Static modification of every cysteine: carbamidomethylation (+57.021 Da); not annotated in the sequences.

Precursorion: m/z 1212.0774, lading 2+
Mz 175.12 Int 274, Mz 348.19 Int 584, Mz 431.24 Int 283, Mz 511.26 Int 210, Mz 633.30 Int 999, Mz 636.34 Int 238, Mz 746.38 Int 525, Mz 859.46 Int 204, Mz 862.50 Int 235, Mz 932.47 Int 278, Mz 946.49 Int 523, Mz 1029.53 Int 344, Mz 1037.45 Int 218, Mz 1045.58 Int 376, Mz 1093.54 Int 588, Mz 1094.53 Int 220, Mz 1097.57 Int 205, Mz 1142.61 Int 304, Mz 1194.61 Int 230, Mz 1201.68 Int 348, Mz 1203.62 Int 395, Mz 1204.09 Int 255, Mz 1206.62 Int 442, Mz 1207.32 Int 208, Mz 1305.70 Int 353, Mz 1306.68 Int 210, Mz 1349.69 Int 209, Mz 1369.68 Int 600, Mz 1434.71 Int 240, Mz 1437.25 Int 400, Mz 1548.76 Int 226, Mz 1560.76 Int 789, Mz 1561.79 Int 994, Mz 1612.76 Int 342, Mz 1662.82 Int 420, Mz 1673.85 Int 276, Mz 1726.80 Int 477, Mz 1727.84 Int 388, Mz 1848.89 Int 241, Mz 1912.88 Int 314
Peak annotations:
ion	m/z
y1 +R	175.12
y4 +NAA	431.24
y6 +SD	633.30
y7 +I	746.38
y8 +L	859.46
y9 +S	946.49
y10 +M[+15.9949]	1093.54
y11 +I	1206.62
y12 +Y	1369.68
y14 +NE	1612.76
y15 +N	1726.80
y16 +W	1912.88
b3 +ALY	348.19
b4 +Y	511.26
y10-CH4SO	1029.53
y14-CH4SO	1548.76
y15-CH4SO	1662.82
y16-CH4SO	1848.89
b8-NH3	1037.45
Peptide: ALYYWNNEYIM[+15.9949]SLISDNAAR
Confidence: confident
Competing matches: none
Modified residues: oxidation on M11
Chemical formula: C109H159N27O34S
Theoretical neutral mass: 2422.1263 Da
Precursor mass error: +5.7 ppm
Bond coverage: 13 of 19
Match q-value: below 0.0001
Protein match: Serine/threonine-protein phosphatase 2A 56 kDa regulatory subunit delta isoform (PPP2R5D, Q14738)
Protein's organism: Homo sapiens
Order not shown by the fragments: A1-Y3, N7-E8, S15-D16, N17-A19

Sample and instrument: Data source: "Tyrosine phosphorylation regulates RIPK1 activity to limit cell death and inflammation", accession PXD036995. Taxon: Homo sapiens. The protein sample was treated with trypsin for digestion. Measured on Orbitrap Fusion (HCD).